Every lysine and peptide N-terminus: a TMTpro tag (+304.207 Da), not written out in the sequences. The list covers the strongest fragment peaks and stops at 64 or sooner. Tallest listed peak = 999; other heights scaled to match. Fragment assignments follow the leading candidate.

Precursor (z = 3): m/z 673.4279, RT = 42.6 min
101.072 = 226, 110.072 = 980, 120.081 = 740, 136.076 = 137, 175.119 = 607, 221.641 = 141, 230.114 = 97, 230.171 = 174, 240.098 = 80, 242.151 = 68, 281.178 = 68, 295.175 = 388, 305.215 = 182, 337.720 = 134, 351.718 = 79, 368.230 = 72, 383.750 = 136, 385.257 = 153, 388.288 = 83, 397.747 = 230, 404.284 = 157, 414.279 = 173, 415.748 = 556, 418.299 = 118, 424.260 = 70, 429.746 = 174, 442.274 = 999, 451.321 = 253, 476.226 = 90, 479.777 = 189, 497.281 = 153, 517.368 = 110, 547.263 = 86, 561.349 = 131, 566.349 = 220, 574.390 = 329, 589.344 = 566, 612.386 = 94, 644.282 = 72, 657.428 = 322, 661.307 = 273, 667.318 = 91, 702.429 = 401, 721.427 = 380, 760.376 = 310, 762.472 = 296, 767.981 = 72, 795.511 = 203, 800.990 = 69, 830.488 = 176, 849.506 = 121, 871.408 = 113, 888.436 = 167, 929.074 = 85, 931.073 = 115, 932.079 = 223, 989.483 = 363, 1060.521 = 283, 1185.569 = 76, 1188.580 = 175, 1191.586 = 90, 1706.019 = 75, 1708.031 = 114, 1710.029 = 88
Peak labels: 175.119 -> y1 +R, 385.257 -> y3 +PL, 795.511 -> y7, 800.990 -> y12++, 418.299 -> b1 +L, 612.386 -> b6++, 767.981 -> b9++ +PIT, 368.230 -> y3-NH3, 305.215 -> whole tag
Candidate peptides:
#1 LTTGNKPITVPLR (prob. 90%)
Theoretical neutral mass: 2017.2545 Da
Error: +3.7 ppm
Share of listed intensity explained: 11%
Backbone bonds with an ion: 5 of 12
Source protein: Protein-glucosylgalactosylhydroxylysine glucosidase (Pgghg, Q8BP56)
Protein positions: 122-134
Taxon: Mus musculus
Neutral mass: 2017.262 Da
Residues whose order the peaks leave open: T2-K6, P7-T9, P11-L12

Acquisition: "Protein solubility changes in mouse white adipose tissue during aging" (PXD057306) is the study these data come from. The analysed material came from Mus musculus. Sample details: run type: fraction series; material: white adipose tissue; fraction: basic pH reverse phase fraction 40. Digest: trypsin. For these measurements the instrument was Q Exactive HF and fragmentation was done by HCD.